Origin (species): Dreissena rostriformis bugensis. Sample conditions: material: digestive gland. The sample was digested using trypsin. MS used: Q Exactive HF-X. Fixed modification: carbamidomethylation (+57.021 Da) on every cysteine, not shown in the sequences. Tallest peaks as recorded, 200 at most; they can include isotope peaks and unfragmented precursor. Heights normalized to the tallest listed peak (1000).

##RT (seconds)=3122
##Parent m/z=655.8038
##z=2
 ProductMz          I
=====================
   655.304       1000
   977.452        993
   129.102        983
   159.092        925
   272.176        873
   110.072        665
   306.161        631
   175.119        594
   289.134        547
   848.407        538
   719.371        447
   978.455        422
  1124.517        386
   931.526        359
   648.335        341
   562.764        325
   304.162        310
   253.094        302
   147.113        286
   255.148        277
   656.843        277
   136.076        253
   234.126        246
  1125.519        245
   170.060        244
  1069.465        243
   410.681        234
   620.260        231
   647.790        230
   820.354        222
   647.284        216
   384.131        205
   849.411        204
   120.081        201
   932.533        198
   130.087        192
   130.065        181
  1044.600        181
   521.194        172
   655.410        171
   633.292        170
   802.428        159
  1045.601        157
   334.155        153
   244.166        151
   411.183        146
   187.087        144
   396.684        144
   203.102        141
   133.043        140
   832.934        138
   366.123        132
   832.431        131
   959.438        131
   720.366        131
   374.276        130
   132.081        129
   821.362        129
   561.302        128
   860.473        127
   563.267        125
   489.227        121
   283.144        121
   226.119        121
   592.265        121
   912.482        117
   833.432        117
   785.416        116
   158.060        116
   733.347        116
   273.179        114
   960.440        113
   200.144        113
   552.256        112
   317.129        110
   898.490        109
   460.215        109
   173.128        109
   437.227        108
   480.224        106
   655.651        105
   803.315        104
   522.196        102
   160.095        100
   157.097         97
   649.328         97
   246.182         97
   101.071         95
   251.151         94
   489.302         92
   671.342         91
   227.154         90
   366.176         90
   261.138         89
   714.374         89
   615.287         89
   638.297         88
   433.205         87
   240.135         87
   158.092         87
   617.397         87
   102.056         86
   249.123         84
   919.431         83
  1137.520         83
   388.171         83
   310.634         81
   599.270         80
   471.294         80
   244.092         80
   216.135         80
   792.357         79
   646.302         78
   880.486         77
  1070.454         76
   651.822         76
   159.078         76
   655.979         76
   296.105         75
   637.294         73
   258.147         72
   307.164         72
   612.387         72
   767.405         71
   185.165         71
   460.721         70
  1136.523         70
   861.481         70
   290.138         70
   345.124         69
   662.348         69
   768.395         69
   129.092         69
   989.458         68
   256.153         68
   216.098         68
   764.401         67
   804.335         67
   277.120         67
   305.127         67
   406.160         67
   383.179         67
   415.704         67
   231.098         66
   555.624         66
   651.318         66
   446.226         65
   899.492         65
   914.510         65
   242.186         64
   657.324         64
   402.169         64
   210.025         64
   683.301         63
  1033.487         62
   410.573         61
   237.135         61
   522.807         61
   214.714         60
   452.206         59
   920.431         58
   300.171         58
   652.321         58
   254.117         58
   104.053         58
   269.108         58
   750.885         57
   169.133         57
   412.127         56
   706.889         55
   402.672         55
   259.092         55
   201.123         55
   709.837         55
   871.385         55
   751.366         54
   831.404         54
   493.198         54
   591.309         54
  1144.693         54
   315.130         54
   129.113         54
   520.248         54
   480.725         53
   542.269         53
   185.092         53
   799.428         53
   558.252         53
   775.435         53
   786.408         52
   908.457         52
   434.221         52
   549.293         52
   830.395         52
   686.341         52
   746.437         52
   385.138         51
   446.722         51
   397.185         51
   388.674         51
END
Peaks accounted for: y1 175.119, y2 304.162, y3 433.205, y4 561.302, y5 648.335, y6 719.371, y7 848.407, y8 977.452, y8(2+) 489.227, y9 1124.517, y9(2+) 562.764, b2 334.155, y1-17 158.092, y7-18 830.395, y7-18(2+) 415.704, y8-18 959.438, y8-18(2+) 480.224, a2 306.161, precursor-17(2+) 647.284, FEE internal 406.160, immonium E 102.056, immonium F 120.081, immonium R 129.113, immonium W 159.092, immonium W+i 160.095, a2+i 307.164, y8-18(2+)+i 480.725, y9(2+)+i 563.267, precursor-17(2+)+i 647.790, y7-18+i 831.404, y7+i 849.411, y8-18+i 960.440, y8+i 978.455, y9+i 1125.519
Call: WFEEASKEER
Confidence: high
Chemical formula: C58H83N15O20
Bonds covered: 9 of 9
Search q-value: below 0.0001
Protein match: Ferritin (DPMN_167929, A0A9D4IZ26)
Residues: 64-73
Order taken from the database: none
Apparently also in the isolation window: WIHDMHVIANEKDKVK (3+), giving y1 147.113, y2 246.182, b2 300.171, y3 374.276, b3 437.227, y4 489.302, b4 552.256, y5 617.397, b5 683.301, y6 746.437, b6 820.354, b7 919.431, y8 931.526, y9 1044.600